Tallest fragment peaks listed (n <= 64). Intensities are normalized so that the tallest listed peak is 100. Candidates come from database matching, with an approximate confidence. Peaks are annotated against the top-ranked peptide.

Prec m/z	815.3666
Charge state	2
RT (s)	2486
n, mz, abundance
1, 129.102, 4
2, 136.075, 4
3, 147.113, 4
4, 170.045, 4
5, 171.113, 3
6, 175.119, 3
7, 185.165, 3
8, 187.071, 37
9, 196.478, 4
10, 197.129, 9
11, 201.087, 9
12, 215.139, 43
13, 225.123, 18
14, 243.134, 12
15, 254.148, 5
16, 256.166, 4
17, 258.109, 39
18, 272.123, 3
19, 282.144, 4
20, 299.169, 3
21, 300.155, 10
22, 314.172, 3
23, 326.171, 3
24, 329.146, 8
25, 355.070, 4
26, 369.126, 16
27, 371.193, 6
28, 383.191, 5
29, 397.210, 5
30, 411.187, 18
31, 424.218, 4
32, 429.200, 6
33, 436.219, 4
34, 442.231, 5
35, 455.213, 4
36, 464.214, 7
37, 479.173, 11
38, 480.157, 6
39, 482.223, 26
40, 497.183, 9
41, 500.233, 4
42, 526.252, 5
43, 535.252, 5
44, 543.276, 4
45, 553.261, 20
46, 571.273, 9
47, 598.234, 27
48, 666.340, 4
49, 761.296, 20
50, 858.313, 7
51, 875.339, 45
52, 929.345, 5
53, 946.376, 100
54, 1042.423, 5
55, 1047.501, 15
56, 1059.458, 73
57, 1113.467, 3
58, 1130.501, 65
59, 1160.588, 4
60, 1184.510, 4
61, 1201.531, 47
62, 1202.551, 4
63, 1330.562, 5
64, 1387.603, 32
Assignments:
y1-H2O	129.10
Imm-Y	136.08
y1	147.11
int LG	171.11
int GE	187.07
int EA	201.09
a2	215.14
b2-H2O	225.12
b2	243.13
int AAL	256.17
int GEA	258.11
int EAA	272.12
b3-H2O	282.14
int LAN	299.17
b3	300.16
int GEAA	329.15
y2	369.13
int LGEA	371.19
b4-H2O	411.19
b4	429.20
y3-H2O	479.17
y3-NH3	480.16
b5-H2O	482.22
y3	497.18
b5	500.23
a6	543.28
b6-H2O	553.26
b6	571.27
y4	598.23
b7-H2O	666.34
y5	761.30
y6-NH3	858.31
y6	875.34
y7-NH3	929.35
y7	946.38
y8-NH3	1042.42
y8	1059.46
y9-NH3	1113.47
y9	1130.50
y10-NH3	1184.51
y10	1201.53
y11	1330.56
y12	1387.60
Leading candidate: ELGEAALANYTQC[Cysteinyl]K (confidence 90%)
PTMs: cysteinylation on C13 | Molecular formula: C67H108N18O25S2 | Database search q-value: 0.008 | Protein: Aldehyde dehydrogenase (SMACR_08869, A0A8S8ZEQ2) | Position in protein: 474-487 | Precursor neutral mass: 1628.719 Da | Order taken from the database: E1-L2

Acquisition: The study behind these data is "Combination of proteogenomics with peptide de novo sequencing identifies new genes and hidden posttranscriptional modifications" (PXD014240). Species sampled: Sordaria macrospora. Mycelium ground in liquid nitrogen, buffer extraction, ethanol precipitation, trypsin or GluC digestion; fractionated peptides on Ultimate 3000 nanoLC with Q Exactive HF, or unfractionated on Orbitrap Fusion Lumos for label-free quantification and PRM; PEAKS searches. Sample details: strain: R19027 (wild type); genotype: wild type; genome: PRJNA391581; material: mycelium; time: 7 days; medium: BMM liquid medium; method: trypsin digestion, pH 8. Proteolysis: trypsin.